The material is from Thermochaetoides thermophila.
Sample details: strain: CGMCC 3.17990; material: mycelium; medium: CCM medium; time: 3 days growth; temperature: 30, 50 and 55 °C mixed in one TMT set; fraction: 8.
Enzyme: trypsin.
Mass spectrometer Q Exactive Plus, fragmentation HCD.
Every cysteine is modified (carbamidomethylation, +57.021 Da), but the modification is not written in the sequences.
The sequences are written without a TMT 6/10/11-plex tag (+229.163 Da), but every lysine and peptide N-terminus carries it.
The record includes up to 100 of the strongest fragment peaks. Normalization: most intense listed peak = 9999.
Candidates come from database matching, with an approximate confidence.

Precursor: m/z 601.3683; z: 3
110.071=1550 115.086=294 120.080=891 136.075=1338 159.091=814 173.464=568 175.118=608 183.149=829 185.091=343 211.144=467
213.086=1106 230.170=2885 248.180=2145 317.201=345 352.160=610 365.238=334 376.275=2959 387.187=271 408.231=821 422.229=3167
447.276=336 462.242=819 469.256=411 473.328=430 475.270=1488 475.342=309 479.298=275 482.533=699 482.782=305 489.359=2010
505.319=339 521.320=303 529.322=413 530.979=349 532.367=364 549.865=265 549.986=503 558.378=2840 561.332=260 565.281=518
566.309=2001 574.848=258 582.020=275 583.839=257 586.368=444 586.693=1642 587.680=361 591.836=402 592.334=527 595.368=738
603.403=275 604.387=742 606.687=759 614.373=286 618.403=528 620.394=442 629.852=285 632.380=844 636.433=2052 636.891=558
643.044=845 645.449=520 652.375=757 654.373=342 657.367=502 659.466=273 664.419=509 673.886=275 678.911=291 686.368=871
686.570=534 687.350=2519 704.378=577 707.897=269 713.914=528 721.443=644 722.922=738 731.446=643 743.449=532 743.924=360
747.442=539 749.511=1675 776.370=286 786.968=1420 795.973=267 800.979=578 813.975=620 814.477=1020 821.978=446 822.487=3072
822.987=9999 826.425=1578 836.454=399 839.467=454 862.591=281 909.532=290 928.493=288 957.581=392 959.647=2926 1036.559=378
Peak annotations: 376.28 [y1 +K], 489.36 [y2 +L], 749.51 [y4 +LF], 862.59 [y5 +I], 959.65 [y6 +P], 558.38 [y7^2 +R], 664.42 [y9^2 +PD], 743.45 [y11^2 +GT], 317.20 [b1 +S], 475.27 [b3 +GT], 687.35 [b5 +PD], 422.23 [b6^2 +R], 583.84 [b9^2 +PIL], 657.37 [b10^2 +F], 713.91 [b11^2 +L], 549.87 [y7-NH3^2], 826.43 [b6-NH3], 462.24 [b7-NH3^2], 1036.56 [b8-NH3], 447.28 [a3], 595.37 [p-H2O^3], 120.08 [F immonium], 230.17 [cleaved tag]
Rank 1: SGTPDRPILFLK [99%]
Formula: C78[13C]8H142N18[15N]2O21
Precursor error: -2.0 ppm
Backbone bonds with an ion: 9 of 11
Source protein: Glutaminase-like protein (CTHT_0062180, G0SE26)
Protein positions: 375-386
Taxon: Chaetomium thermophilum
Measured neutral mass: 1801.083 Da
Specificity: one end was not made by the enzyme